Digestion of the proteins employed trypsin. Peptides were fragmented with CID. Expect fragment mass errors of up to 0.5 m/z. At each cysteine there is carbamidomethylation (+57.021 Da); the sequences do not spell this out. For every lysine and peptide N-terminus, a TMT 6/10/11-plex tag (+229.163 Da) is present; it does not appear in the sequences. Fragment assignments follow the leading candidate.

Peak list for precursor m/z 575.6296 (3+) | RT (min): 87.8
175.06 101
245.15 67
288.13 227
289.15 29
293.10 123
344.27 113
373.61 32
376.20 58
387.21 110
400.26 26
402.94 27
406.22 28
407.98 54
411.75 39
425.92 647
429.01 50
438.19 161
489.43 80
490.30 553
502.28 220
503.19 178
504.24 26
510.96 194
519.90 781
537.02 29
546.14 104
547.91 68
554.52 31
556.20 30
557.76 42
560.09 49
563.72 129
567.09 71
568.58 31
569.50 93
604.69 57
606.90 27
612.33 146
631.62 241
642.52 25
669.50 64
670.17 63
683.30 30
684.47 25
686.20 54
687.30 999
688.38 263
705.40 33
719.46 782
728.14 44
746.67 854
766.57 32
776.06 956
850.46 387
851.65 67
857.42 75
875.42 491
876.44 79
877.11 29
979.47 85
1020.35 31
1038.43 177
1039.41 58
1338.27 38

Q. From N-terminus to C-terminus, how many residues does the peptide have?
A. The peptide has 12 residues.

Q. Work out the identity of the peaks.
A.
y1: 175.06
y2: 288.13
y3: 387.21
y4: 502.28
y6^2: 373.61
y7: 875.42
y7^2: 438.19
y8: 1038.43
y8^2: 519.90
b4: 687.30
b4^2: 344.27
b5: 850.46
b5^2: 425.92
b6: 979.47
b6^2: 490.30
b7^2: 547.91
b10^2: 719.46
b11^2: 776.06
y8-H2O^2: 510.96
b3-H2O: 556.20
a3: 546.14
parent-H2O^3: 569.50
b4 isotope: 688.38
b5 isotope: 851.65
y7 isotope: 876.44
y8 isotope: 1039.41

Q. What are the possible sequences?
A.
#1 SWALYEDEDVIR | 99%

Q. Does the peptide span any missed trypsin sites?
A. Count: 0.